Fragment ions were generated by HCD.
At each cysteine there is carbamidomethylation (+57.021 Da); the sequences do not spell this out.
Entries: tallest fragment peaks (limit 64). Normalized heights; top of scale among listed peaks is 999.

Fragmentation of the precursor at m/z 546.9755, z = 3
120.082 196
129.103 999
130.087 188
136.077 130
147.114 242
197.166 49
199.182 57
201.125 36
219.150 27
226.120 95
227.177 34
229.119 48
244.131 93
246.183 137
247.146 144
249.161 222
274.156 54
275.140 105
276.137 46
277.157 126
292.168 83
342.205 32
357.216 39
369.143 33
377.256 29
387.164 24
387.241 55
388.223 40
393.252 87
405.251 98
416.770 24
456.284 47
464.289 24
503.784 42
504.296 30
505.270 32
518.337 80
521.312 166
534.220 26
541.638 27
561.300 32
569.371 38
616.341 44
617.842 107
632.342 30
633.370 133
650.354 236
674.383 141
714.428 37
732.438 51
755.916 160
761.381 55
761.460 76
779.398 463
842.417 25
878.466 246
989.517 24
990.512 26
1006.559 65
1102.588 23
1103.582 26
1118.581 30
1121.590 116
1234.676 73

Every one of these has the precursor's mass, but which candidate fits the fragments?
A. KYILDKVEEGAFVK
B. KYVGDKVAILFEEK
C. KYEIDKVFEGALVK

A

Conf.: 99%
Fragment matches: 129.103 y1-H2O | 779.398 y7 | 878.466 y8 | 147.114 y1 | 650.354 y6 | 249.161 int YI-CO | 120.082 imm(F) | 130.087 y1-NH3 | 521.312 y5 | 755.916 y13²⁺ | 247.146 int FV | 674.383 y12²⁺ | 246.183 y2 | 633.370 b5 | 136.077 imm(Y) | 277.157 int YI | 1121.590 y10 | 617.842 y11²⁺ | 275.140 b2-NH3 | 405.251 b3 | 244.131 int DK | 393.252 y3 | 292.168 b2 | 518.337 b4 | 761.460 b6 | 1234.676 y11 | 1006.559 y9 | 199.182 int IL-CO | 387.241 b3-H2O | 761.381 y7-H2O | 274.156 b2-H2O | 229.119 int LD | 456.284 int LDKV | 276.137 int GAF | 616.341 b5-NH3 | 503.784 y9²⁺ | 388.223 b3-NH3 | 357.216 int LDK | 201.125 int LD-CO | 227.177 int IL | 342.205 int ILD | 561.300 y10²⁺ | 505.270 int YILD | 632.342 y6-H2O | 377.256 a3 | 219.150 int FV-CO | 1103.582 y10-H2O | 464.289 y4